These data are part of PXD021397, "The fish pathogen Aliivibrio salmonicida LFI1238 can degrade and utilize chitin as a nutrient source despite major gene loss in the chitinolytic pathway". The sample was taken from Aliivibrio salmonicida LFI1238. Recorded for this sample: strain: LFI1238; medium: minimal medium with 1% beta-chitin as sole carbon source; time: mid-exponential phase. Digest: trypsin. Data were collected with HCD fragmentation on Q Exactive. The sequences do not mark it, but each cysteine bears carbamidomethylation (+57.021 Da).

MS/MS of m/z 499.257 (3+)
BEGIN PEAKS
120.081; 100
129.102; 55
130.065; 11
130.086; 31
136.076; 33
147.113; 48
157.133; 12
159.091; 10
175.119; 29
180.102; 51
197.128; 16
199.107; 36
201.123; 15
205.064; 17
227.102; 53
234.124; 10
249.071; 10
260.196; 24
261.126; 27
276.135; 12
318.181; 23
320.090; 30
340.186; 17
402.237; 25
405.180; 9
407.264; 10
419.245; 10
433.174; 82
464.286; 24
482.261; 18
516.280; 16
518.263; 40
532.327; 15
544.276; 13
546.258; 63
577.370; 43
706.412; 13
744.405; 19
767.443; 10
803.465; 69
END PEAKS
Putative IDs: {"IM[Oxidation]GDLM[Oxidation]PELGFLK": "99%"}
Modified residues: oxidation on M2 and oxidation on M6 | Formula: C67H110N14O20S2 | Matched intensity: 77% | Backbone bonds with an ion: 10 of 12 | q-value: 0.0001 | Source protein: Exported protein (VSAL_I2192, B6EIK7) | Position in protein: 316-328 | Organism: Aliivibrio salmonicida | Observed mass: 1494.749 Da
Explained peaks: 120.081 = immonium F, 129.102 = y1-H2O, 130.086 = y1-NH3, 147.113 = y1, 197.128 = b2-CH4SO, 199.107 = int PE-CO, 205.064 = int M[Oxidation]G, 227.102 = int PE, 260.196 = y2, 261.126 = b2, 318.181 = int LGF, 320.090 = int M[Oxidation]GD, 340.186 = int PEL, 402.237 = y7²⁺, 405.180 = a4, 407.264 = y3, 433.174 = b4, 464.286 = y4, 482.261 = b5-CH4SO, 518.263 = a5, 544.276 = int PELGF, 546.258 = b5, 577.370 = y5, 706.412 = y6, 803.465 = y7